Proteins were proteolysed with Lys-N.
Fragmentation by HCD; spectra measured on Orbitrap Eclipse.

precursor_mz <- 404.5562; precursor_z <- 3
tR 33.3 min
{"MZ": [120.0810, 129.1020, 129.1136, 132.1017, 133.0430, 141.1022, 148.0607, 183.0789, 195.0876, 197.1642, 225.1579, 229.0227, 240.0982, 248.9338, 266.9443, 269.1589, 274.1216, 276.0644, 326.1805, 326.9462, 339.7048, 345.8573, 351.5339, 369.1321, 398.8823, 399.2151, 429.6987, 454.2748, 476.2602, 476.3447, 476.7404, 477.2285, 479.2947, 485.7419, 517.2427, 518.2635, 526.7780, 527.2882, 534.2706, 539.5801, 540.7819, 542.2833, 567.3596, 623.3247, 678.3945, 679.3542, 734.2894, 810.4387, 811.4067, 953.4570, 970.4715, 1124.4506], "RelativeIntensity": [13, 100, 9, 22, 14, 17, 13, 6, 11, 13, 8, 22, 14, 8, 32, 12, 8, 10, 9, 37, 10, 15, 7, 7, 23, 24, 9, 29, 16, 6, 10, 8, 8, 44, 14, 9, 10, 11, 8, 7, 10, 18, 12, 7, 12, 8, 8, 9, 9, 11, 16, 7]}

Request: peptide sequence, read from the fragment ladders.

The precursor's neutral mass is 1210.647 Da, given m/z 404.5562 and charge 3+.

y series | from C-terminus | start H2O + H+ (19.018):
y1 132.1017: +113.0839 = L/I
y2 269.1589: +137.0572 = H
y3 326.1805: +57.0216 = G
y4 454.2748: +128.0943 = K
y5 567.3596: +113.0848 = L/I
y7 810.4387: +243.0791 = a gap consistent with D + Q, or E + N
y8 970.4715: +160.0328 = C(+57.02)
What is left from the last y ion to MH+: 241.18 = a gap consistent with K + L/I

These steps get as far as {241.18}C(+57.02){243.0791}LKGHL, leaving the gaps open. Any L could be I.

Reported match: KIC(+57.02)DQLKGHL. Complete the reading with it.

KI weighs 241.179, for the gap of 241.18.
DQ weighs 243.086, for the gap of 243.0791.
Peptide mass: 1210.649 Da (calculated).

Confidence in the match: 99%
Interpreted peaks: 132.1017 = y1 | 133.0430 = imm C(cam) | 225.1579 = b2-NH3 | 269.1589 = y2 | 326.1805 = y3 | 339.7048 = y6-NH3^2 | 398.8823 = precursor-NH3^3 | 399.2151 = precursor-NH3^3+i | 454.2748 = y4 | 476.7404 = y8-H2O^2 | 477.2285 = y8-NH3^2 | 485.7419 = y8^2 | 517.2427 = b4 | 540.7819 = b9^2 | 542.2833 = y9^2 | 567.3596 = y5 | 678.3945 = y6-NH3 | 810.4387 = y7 | 953.4570 = y8-NH3 | 970.4715 = y8